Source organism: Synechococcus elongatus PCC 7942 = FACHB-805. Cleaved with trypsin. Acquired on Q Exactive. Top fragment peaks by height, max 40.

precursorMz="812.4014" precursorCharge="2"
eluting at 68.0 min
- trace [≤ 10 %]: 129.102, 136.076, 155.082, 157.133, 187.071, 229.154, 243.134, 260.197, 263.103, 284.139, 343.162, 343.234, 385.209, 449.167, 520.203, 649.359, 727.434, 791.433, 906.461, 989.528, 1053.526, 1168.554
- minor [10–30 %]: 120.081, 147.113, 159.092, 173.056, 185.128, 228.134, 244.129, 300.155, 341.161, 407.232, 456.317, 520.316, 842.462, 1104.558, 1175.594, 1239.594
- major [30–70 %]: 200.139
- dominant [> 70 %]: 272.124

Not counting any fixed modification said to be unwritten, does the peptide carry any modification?
Modified: yes (oxidation on M13).

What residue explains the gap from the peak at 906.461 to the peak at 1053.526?
The gap equals 147.065 and corresponds to phenylalanine (F), which has a residue mass of 147.068.

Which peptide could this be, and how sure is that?
- DGVIADFDAAELM(+15.99)LK: 99%

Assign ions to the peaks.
[(120.081, "imm. F"), (129.102, "y1-H2O"), (147.113, "y1"), (157.133, "internal IA-CO"), (173.056, "b2"), (185.128, "internal IA"), (187.071, "internal AD"), (243.134, "internal EL"), (244.129, "a3"), (260.197, "y2"), (263.103, "internal DF"), (272.124, "b3"), (300.155, "internal IAD"), (343.234, "y3-CH4SO"), (385.209, "b4"), (407.232, "y3"), (449.167, "internal ADFD"), (456.317, "y4-CH4SO"), (520.316, "y4"), (649.359, "y5"), (727.434, "y7-CH4SO"), (791.433, "y7"), (842.462, "y8-CH4SO"), (906.461, "y8"), (989.528, "y9-CH4SO"), (1053.526, "y9"), (1104.558, "y10-CH4SO"), (1168.554, "y10"), (1175.594, "y11-CH4SO"), (1239.594, "y11")]

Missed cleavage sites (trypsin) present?
No missed cleavages.

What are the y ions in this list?
y1, y2, y3, y4, y5, y7, y8, y9, y10 and y11.

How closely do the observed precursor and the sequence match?
m/z (calc) = 812.4004; error = +1.3 ppm.

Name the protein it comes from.
Cell shape-determining protein MreB (mreB, Q31RI7), residues 74 to 88.